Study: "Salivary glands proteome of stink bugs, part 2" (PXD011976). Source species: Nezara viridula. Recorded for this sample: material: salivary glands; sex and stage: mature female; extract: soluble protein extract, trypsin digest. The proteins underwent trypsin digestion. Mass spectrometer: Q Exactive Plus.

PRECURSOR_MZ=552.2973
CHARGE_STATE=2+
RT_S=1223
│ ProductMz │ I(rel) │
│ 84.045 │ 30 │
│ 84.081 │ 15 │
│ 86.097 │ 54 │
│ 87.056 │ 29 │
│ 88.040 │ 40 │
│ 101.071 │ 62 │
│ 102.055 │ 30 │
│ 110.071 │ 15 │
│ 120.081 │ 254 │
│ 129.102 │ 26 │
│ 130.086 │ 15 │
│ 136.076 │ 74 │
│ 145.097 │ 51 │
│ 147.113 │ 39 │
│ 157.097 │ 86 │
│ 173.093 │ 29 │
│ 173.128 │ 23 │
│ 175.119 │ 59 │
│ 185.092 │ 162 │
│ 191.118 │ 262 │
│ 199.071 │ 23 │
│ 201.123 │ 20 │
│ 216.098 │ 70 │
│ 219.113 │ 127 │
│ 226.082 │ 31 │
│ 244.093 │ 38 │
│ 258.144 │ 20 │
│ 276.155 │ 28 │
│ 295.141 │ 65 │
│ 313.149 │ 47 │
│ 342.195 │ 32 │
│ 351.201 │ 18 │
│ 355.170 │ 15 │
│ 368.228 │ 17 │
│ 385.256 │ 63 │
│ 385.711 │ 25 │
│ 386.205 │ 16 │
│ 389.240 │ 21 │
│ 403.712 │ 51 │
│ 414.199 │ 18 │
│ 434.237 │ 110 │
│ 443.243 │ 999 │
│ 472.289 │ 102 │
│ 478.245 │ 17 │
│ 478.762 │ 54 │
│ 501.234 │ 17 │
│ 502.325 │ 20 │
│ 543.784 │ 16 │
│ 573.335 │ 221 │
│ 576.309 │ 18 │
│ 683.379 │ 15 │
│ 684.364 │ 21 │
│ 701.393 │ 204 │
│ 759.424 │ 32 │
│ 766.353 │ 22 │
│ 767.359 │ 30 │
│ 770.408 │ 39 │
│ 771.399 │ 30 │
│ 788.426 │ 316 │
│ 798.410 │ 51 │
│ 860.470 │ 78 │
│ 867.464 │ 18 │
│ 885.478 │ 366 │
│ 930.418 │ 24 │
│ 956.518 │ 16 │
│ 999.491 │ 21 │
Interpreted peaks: {"175.119": "y1+", "385.256": "y3+", "472.289": "y4+", "573.335": "y5+", "701.393": "y6+", "351.201": "y6++", "788.426": "y7+", "885.478": "y8+", "443.243": "y8++", "956.518": "y9+", "478.762": "y9++", "219.113": "b2+", "368.228": "y3-NH3+", "683.379": "y6-H2O+", "684.364": "y6-NH3+", "342.195": "y6-H2O++", "770.408": "y7-H2O+", "771.399": "y7-NH3+", "385.711": "y7-H2O++", "386.205": "y7-NH3++", "867.464": "y8-H2O+", "434.237": "y8-H2O++", "191.118": "a2+", "543.784": "parent-NH3++", "157.097": "internal PS-CO", "185.092": "internal PS", "216.098": "internal SQ", "295.141": "internal PSQ-H2O", "313.149": "internal PSQ", "414.199": "internal PSQT", "84.045": "Q-NH3 immonium", "86.097": "L/I immonium", "101.071": "Q immonium", "120.081": "F immonium"}
Putative peptide: FAPSQTSPIR
Certainty: firm, 99%
Modifications: none
Theoretical neutral mass: 1102.5771 Da
Matched intensity: 81%
Backbone bonds with an ion: 8 of 9
Protein match: Uncharacterized protein (NEZAVI_LOCUS11039, A0A9P0MP64)
Species: Nezara viridula
Cleavage: one end was not made by the enzyme